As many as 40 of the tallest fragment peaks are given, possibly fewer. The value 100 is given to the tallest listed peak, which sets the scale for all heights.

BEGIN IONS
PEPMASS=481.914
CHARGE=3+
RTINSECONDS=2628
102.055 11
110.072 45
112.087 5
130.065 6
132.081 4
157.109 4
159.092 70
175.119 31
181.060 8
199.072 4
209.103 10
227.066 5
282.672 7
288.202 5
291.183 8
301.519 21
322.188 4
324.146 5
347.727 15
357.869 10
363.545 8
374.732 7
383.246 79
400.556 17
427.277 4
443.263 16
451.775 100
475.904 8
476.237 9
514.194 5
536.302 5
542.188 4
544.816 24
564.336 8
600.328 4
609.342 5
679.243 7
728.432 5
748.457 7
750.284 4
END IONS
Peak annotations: 102.055 -> imm. E | 110.072 -> imm. H | 112.087 -> imm. R-NH3 | 157.109 -> y1-H2O | 159.092 -> imm. W | 175.119 -> y1 | 199.072 -> a2 | 209.103 -> internal HA | 227.066 -> b2 | 282.672 -> y4-NH3^2 | 291.183 -> y4^2 | 322.188 -> internal HAL | 324.146 -> internal WH | 347.727 -> y5^2 | 363.545 -> y8^3 | 374.732 -> y6-NH3^2 | 383.246 -> y6^2 | 427.277 -> y3-NH3 | 443.263 -> y7-NH3^2 | 451.775 -> y7^2 | 475.904 -> precursor-H2O^3 | 476.237 -> precursor-NH3^3 | 514.194 -> a4 | 536.302 -> y8-NH3^2 | 542.188 -> b4 | 544.816 -> y8^2 | 564.336 -> y4-NH3 | 600.328 -> y9-H2O^2 | 609.342 -> y9^2 | 679.243 -> b5 | 748.457 -> y6-NH3 | 750.284 -> b6
Sequence: [-17.0265]-QDEWHALHLRR (prob. 0.99)
Elemental formula: C64H94N22O17; Explained intensity: 87%; Bonds covered: 7 of 10; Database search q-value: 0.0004; Precursor neutral mass: 1442.720 Da; Order not shown by the fragments: Q1-D2, H8-R10

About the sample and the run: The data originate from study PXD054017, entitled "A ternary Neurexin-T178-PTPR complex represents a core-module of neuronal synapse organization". Species in the dataset: Mus musculus and Rattus norvegicus. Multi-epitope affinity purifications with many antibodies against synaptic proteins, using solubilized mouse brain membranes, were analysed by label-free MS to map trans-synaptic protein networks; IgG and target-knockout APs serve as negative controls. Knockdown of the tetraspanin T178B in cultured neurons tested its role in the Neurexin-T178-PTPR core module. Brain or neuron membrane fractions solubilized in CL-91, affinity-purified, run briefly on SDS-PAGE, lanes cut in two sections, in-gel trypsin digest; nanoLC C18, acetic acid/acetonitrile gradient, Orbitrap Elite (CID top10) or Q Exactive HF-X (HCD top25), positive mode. The digestion used trypsin.